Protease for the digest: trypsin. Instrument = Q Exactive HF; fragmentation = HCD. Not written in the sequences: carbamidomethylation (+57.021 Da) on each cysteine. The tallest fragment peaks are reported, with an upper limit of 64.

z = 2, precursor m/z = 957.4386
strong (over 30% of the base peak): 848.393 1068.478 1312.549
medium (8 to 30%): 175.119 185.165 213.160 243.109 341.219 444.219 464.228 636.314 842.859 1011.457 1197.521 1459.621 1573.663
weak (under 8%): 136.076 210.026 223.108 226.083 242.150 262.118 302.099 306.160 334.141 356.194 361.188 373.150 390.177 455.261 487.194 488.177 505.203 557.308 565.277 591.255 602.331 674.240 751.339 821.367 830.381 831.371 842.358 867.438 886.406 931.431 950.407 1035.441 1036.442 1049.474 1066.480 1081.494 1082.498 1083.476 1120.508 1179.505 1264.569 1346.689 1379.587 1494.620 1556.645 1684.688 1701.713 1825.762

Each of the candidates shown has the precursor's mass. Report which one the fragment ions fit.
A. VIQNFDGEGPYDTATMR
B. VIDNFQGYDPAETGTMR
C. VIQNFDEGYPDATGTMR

C
Matches among the b and y ions: 12 for A, 7 for B and 19 for C.

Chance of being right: 0.99
Assigned peaks: 848.393 y_8; 1068.478 y_10; 1312.549 y_12; 1573.663 y_14; 185.165 a_2; 636.314 y_6; 1197.521 y_11; 341.219 b_3; 1459.621 y_13; 1011.457 y_9; 243.109 int. QN; 213.160 b_2; 175.119 y_1; 464.228 y_4; 842.859 y_15-H2O 2+ isotope; 842.358 y_15-H2O 2+; 1684.688 y_15-NH3; 455.261 b_4; 565.277 y_5; 1179.505 y_11-H2O; 242.150 int. IQ; 602.331 b_5; 390.177 y_3-NH3; 302.099 int. DEG; 751.339 y_7; 262.118 int. NF; 831.371 y_8-NH3; 1556.645 y_14-NH3; 1701.713 y_15; 356.194 int. IQN; 505.203 int. QNFD; 830.381 y_8-H2O; 136.076 imm Y; 306.160 y_2; 1066.480 b_9